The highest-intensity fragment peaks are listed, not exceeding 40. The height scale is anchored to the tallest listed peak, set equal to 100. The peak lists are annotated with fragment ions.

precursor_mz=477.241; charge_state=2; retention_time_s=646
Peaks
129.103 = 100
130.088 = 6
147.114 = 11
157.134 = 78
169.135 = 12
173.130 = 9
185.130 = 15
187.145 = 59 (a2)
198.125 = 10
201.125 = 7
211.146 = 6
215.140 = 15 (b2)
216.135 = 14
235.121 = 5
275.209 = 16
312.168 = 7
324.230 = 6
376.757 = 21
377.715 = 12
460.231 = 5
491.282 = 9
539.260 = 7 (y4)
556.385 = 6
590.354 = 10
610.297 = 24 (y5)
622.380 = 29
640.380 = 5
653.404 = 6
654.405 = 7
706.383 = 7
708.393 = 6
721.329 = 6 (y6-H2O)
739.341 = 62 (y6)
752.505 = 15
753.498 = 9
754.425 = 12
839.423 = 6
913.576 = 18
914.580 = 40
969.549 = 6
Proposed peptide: TLEASNYR
Probability: 0.90
Lower-ranked matches: n/a
Molecular formula: C40H64N12O15 | Neutral mass: 952.467 Da | Residues the ladder does not order: T1-L2, S5-R8

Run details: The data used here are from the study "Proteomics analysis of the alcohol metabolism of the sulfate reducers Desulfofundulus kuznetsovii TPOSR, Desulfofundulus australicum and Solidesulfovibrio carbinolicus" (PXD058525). Experimental condition: material: cells; genotype: wild type; treatment: electron donor: ethanol; dose: 20 mM; medium: sulfate basal medium with cobalt and vitamin B12; time: mid-exponential phase. For digestion, trypsin was used. Peptides were fragmented with HCD and the spectra were recorded on Orbitrap Exploris 480.